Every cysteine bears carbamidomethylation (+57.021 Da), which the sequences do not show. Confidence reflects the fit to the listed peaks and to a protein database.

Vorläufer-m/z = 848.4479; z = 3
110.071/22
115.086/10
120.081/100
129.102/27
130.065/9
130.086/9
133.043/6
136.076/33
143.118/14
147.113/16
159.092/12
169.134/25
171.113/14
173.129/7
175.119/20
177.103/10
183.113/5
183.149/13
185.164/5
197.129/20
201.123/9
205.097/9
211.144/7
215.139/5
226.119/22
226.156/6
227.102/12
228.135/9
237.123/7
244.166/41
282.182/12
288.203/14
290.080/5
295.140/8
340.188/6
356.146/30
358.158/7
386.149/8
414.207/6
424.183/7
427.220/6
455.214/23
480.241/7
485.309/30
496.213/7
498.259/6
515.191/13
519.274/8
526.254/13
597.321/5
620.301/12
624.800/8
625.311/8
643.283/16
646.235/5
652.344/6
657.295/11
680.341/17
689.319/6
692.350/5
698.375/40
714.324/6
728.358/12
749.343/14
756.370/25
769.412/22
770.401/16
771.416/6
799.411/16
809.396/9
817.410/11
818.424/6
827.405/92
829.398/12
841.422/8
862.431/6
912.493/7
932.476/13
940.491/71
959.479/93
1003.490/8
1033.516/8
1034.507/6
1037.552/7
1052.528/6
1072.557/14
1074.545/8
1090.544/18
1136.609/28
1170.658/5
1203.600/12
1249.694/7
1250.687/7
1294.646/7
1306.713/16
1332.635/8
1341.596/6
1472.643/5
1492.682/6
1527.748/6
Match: VALSDGHFIPVLGFGTYAPEEVPK (firm)
Mods: none; Chemical formula: C120H179N27O34; Theoretical neutral mass: 2542.3108 Da; Precursor error: +4.4 ppm; Explained intensity: 57%; Backbone bonds with an ion: 15 of 23; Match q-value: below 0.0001; Measured neutral mass: 2542.322 Da; Stretches of unproven order: V1-A2, L3-H7, P19-V22
Fragment ions: H immonium (110.071) | F immonium (120.081) | y1-H2O (129.102) | y1-NH3 (130.086) | Y immonium (136.076) | a2 (143.118) | y1 (147.113) | int(PV-CO) (169.134) | b2 (171.113) | int(LS-CO) (173.129) | int(GF-CO) (177.103) | int(LS-H2O) (183.113) | int(IP-CO) (183.149) | int(PV) (197.129) | int(LS) (201.123) | int(GF) (205.097) | int(IP) (211.144) | y2-H2O (226.156) | int(PE) (227.102) | y2 (244.166) | int(PEE) (356.146) | b8(2+) (414.207) | int(PEEV) (455.214) | b10(2+) (519.274) | a7 (652.344) | b7 (680.341) | y6 (698.375) | y7 (769.412) | a8 (799.411) | b8-H2O (809.396) | b8 (827.405) | a9 (912.493) | y8 (932.476) | b9 (940.491) | y9 (1033.516) | b10 (1037.552) | y10 (1090.544) | b11 (1136.609) | b12 (1249.694) | b12 M+1 (1250.687) | y12 (1294.646) | b13 (1306.713)
Further peaks fit a co-eluting peptide: HGETAFIAPQCEMIPIEWVCR [z=3] - y1 (175.119) | b5 (496.213) | y4 (620.301) | b6 (643.283) | y5 (749.343) | b7 (756.370) | y6 (862.431) | y7 (959.479) | y8 (1072.557) | y9 (1203.600) | b12 (1341.596) | y11 (1492.682)

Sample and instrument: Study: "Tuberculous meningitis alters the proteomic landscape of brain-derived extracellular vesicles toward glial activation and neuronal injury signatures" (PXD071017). The sample under study is from Oryctolagus cuniculus. Conditions of this sample: material: brain-derived extracellular vesicles. The peptides result from digestion with trypsin. Analysis was carried out on Orbitrap Exploris 240.